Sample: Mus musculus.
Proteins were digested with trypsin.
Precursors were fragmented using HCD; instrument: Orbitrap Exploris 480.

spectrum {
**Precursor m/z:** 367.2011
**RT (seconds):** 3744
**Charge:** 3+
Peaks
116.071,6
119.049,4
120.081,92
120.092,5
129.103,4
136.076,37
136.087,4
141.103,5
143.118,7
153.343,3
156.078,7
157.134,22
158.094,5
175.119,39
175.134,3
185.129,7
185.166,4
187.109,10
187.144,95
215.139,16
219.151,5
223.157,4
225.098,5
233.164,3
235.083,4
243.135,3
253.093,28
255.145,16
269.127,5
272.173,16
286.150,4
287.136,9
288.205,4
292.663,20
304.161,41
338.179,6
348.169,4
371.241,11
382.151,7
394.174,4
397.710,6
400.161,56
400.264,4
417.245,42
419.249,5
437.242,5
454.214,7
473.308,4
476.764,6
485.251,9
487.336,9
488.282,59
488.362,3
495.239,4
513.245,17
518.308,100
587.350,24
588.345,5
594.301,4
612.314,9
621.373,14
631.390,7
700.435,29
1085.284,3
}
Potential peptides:
1. FDHLVAIER - firm, 99%
Modifications: none
Matched intensity: 54%
Bond coverage: 8 of 8
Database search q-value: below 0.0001
Protein match: D-glutamate cyclase, mitochondrial (Dglucy, Q8BH86)
Location: 429-437
Species: Mus musculus
Neutral mass: 1098.581 Da
Interpreted peaks: [(120.081, "F immonium"), (157.134, "internal-AI-CO"), (158.094, "y1-NH3"), (175.119, "y1"), (185.129, "internal-AI"), (215.139, "internal-IE-CO"), (225.098, "internal-DH-CO"), (243.135, "internal-IE"), (253.093, "internal-DH"), (286.150, "y2-H2O"), (287.136, "y2-NH3"), (304.161, "y2"), (382.151, "b3-H2O"), (400.161, "b3"), (417.245, "y3"), (419.249, "y7 2+"), (476.764, "y8 2+"), (485.251, "a4"), (488.282, "y4"), (495.239, "b4-H2O"), (513.245, "b4"), (587.350, "y5"), (594.301, "b5-H2O"), (612.314, "b5"), (700.435, "y6")]